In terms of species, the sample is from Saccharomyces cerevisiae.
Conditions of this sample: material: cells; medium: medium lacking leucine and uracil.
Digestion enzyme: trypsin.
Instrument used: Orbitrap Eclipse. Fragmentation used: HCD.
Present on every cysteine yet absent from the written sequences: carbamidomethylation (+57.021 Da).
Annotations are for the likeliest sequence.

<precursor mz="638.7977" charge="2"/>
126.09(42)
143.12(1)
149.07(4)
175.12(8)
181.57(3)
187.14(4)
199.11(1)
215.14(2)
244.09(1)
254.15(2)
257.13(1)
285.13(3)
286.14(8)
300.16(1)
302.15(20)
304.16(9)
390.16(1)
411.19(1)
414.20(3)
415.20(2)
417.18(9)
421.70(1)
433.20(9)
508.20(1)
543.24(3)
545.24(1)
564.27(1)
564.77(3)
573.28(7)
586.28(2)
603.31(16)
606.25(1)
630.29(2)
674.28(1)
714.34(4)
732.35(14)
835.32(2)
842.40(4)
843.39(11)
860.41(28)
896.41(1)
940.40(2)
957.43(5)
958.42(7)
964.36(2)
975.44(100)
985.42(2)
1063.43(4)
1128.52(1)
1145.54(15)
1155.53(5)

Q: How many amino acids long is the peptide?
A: It contains 9 residues.

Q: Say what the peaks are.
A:
y1 175.12
y2 304.16
y3 433.20
y4 603.31
y5 732.35
y6 860.41
y7 975.44
y8 1145.54
y8++ 573.28
b2 302.15
b3 417.18
b4 545.24
b5 674.28
y3-H2O 415.20
y4-NH3 586.28
y5-H2O 714.34
y6-H2O 842.40
y6-NH3 843.39
y6-H2O++ 421.70
y7-H2O 957.43
y7-NH3 958.42
y8-NH3 1128.52
y8-H2O++ 564.27
y8-NH3++ 564.77
b2-NH3 285.13
precursor-NH3++ 630.29
internal DQ 244.09
internal K(+42.01)D 286.14
internal EK(+42.01) 300.16
internal K(+42.01)DQ 414.20
internal K(+42.01)DQE 543.24
imm. K(ac)-NH3 126.09
imm. K(ac) 143.12

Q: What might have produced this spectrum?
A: MK(+42.01)DQEK(+42.01)EER (highly likely, 90%)